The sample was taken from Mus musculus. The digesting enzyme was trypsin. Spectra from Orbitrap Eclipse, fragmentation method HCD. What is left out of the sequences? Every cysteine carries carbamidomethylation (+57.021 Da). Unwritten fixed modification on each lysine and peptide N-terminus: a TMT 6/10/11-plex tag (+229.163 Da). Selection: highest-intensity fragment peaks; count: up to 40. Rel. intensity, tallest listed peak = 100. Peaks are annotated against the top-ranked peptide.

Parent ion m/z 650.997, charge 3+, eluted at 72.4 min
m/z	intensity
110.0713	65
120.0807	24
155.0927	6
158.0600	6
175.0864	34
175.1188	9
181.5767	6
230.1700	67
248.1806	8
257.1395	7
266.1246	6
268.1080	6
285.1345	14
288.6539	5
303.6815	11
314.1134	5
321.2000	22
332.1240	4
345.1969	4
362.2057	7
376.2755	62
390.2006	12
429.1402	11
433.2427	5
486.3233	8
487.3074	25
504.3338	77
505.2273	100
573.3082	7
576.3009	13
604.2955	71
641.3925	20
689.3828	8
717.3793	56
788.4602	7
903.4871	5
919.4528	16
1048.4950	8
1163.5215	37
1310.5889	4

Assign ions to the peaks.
{"505.2273": "b2", "504.3338": "y2", "604.2955": "b3", "230.1700": "cleaved tag", "110.0713": "imm. H", "376.2755": "y1", "717.3793": "b4", "1163.5215": "b7", "487.3074": "y2-NH3", "120.0807": "imm. F", "321.2000": "y3 2+", "641.3925": "y3", "919.4528": "b5", "285.1345": "FH internal", "576.3009": "a3", "390.2006": "b1", "689.3828": "a4", "486.3233": "y2-H2O", "1048.4950": "b6", "362.2057": "a1", "788.4602": "y4", "257.1395": "FH-CO internal", "266.1246": "HQ internal", "314.1134": "W[+15.9949]E-H2O internal", "903.4871": "y5", "1310.5889": "b8", "332.1240": "W[+15.9949]E internal"}

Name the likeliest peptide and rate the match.
CDVLW[+15.9949]EDFHQK, probability 0.90

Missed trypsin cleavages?
No missed sites.

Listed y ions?
y1, y2, y3, y4 and y5.

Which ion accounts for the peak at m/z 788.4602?
The peak at m/z 788.4602 is assigned to y4, which represents the last 4 residues (FHQK), charge 1+.